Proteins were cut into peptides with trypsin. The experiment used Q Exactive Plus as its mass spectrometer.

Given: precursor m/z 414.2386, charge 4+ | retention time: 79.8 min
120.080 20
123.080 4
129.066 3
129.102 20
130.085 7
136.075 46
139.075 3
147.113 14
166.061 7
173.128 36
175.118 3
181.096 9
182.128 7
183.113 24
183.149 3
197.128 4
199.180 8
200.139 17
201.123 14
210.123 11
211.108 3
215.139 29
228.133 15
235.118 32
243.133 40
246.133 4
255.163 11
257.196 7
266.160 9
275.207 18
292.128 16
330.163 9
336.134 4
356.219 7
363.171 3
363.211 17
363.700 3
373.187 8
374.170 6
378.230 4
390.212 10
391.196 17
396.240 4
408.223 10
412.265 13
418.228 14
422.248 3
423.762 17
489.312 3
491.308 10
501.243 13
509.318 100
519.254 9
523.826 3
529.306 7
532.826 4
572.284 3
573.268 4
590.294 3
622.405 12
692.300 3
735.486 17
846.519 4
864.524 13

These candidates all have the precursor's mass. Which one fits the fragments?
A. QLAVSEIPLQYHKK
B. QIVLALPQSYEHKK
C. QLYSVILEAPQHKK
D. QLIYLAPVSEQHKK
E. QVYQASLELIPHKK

Answer: E
Matches (b and y ions) = 3 for A, 4 for B, 3 for C, 3 for D and 14 for E.

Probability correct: 99%
Peak identities:
y1-H2O	129.102
y1-NH3	130.085
imm. Y	136.075
y1	147.113
internal SL-CO	173.128
internal SL-H2O	183.113
a2	200.139
internal SL	201.123
b2-H2O	210.123
b2-NH3	211.108
internal LE-CO	215.139
b2	228.133
internal PH	235.118
internal LE	243.133
y4++	255.163
y2-H2O	257.196
internal HK	266.160
y2	275.207
internal YQ	292.128
internal SLE	330.163
internal LEL	356.219
internal PHK	363.211
b3-H2O	373.187
b3-NH3	374.170
b3	391.196
y3	412.265
y7-H2O++	423.762
y8++	489.312
y4-H2O	491.308
b4-H2O	501.243
y4	509.318
b4	519.254
y9++	532.826
b5-H2O	572.284
b5-NH3	573.268
b5	590.294
y5	622.405
y6	735.486
y7-H2O	846.519
y7	864.524